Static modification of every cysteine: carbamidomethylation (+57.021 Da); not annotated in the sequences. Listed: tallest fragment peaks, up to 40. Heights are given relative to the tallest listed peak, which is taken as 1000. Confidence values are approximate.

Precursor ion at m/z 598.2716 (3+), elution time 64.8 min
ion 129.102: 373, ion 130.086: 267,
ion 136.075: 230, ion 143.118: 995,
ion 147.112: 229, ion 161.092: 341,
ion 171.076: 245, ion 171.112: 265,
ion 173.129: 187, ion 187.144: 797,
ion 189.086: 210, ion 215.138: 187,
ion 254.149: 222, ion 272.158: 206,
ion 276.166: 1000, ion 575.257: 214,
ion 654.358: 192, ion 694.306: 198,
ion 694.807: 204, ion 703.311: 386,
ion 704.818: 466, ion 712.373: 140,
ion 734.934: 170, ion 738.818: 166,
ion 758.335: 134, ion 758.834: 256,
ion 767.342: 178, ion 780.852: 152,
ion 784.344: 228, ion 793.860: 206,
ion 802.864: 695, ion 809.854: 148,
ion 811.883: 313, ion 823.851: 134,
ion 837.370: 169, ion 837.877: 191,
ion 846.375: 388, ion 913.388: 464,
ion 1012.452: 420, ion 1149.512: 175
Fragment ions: 129.10: y1-H2O, 130.09: y1-NH3, 136.08: imm(Y), 147.11: y1, 161.09: a2, 171.08: b2-H2O, 189.09: b2, 694.31: y12-H2O++, 694.81: y12-NH3++, 703.31: y12++, 758.34: y13-H2O++, 758.83: y13-NH3++, 767.34: y13++, 793.86: y14-H2O++, 802.86: y14++, 837.37: y15-H2O++, 837.88: y15-H2O++ isotope, 846.38: y15++, 1149.51: b11-H2O
Proposed peptide: TSAQSLTSNYNQLAEK with a calcium ion in place of two protons (+37.947 Da) (unlocalised) [40%]
Neutral mass: 1791.793 Da

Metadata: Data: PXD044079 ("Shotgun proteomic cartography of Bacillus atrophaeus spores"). Origin (species): Bacillus atrophaeus ATCC 9372. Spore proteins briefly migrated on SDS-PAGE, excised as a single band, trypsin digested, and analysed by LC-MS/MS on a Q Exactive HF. Conditions of this sample: strain: ATCC 9372; material: spores; extract: SDS-PAGE single band, trypsin digest. For digestion, trypsin was used. The peptides were measured on Q Exactive HF.